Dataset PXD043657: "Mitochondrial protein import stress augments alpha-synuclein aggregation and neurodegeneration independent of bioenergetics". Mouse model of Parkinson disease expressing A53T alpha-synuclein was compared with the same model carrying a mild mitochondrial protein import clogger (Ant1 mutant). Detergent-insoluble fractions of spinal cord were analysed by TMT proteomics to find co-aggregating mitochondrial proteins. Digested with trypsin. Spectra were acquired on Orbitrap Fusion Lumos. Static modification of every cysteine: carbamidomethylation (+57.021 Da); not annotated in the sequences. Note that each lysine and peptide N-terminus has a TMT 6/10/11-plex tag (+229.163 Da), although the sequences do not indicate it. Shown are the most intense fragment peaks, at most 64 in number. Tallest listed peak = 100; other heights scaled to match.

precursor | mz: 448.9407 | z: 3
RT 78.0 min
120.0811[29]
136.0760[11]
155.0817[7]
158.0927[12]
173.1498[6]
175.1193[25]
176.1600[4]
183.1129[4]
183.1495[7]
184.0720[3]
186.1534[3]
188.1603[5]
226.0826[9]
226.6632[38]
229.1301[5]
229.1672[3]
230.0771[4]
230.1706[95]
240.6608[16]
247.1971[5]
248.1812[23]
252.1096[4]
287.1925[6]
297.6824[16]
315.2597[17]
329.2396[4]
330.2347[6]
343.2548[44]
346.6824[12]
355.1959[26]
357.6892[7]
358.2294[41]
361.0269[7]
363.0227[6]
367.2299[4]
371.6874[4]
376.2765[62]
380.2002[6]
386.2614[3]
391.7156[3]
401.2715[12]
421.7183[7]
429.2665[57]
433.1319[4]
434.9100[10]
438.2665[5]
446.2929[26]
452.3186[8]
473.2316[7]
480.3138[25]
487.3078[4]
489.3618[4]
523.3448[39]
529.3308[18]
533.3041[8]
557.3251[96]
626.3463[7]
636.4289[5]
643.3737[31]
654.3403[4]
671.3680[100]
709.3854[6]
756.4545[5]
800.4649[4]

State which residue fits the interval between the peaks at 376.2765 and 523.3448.
A residue mass of 147.0684, that of phenylalanine (F), matches the observed gap of 147.0683.

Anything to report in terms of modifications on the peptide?
No modification to report.

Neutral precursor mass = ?
It comes to 1343.800 Da, via (m/z − 1.00728) × 3.

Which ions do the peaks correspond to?
120.0811 = Imm-F, 230.1706 = tag ion, 240.6608 = b2++, 297.6824 = b3++, 315.2597 = a1, 343.2548 = b1, 346.6824 = b4-NH3++, 355.1959 = b4++, 367.2299 = y4-H2O++, 376.2765 = y1, 452.3186 = a2, 480.3138 = b2, 523.3448 = y2, 636.4289 = y3, 709.3854 = b4

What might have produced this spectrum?
- LHNDLFK (confidence 99%)

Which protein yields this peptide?
Zinc finger FYVE domain-containing protein 1 (Zfyve1, Q810J8), residues 272 to 278 (shared; other genes: 1).

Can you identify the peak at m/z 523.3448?
That peak, m/z 523.3448, is y2: the last 2 residues (FK), charge 1+.

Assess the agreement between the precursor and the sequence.
The m/z calculates to 448.9395, so the error is +2.6 ppm.